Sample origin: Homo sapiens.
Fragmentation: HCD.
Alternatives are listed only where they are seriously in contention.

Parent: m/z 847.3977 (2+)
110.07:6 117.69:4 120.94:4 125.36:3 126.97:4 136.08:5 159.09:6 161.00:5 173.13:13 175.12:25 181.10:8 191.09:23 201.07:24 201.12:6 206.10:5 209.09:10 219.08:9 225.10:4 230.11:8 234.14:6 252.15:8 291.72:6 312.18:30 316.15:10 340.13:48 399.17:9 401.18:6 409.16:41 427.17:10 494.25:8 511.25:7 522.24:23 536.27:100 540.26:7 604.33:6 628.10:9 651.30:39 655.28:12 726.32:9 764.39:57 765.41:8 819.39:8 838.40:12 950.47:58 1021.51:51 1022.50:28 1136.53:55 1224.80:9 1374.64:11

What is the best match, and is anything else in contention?
EPMSLDAWLDSHHR
Chance of being right: 0.99
Not ruled out: none

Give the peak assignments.
* 175.12 = y(1)+
* 312.18 = y(2)+
* 536.27 = y(4)+
* 651.30 = y(5)+
* 764.39 = y(6)+
* 950.47 = y(7)+
* 1021.51 = y(8)+
* 1136.53 = y(9)+
* 209.09 = b(2)-H2O+
* 340.13 = b(3)-H2O+
* 427.17 = b(4)-H2O+
* 540.26 = b(5)-H2O+
* 655.28 = b(6)-H2O+
* 726.32 = b(7)-H2O+
* 838.40 = precursor-H2O++
* 173.13 = int SL-CO
* 191.09 = int MS-CO
* 201.07 = int MS-H2O
* 201.12 = int SL
* 219.08 = int MS
* 225.10 = int SH
* 316.15 = int SLD
* 110.07 = Imm-H
* 159.09 = Imm-W

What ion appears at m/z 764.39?
The ion y(6)+ accounts for m/z 764.39: the last 6 residues (LDSHHR), charge 1+.

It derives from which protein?
3-hydroxyanthranilate 3,4-dioxygenase (HAAO, P46952), residues 179 to 192.

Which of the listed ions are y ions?
y1, y2, y4, y5, y6, y7, y8 and y9.

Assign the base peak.
The peak at m/z 536.27 comes from y(4)+, that is, the last 4 residues (SHHR), charge 1+.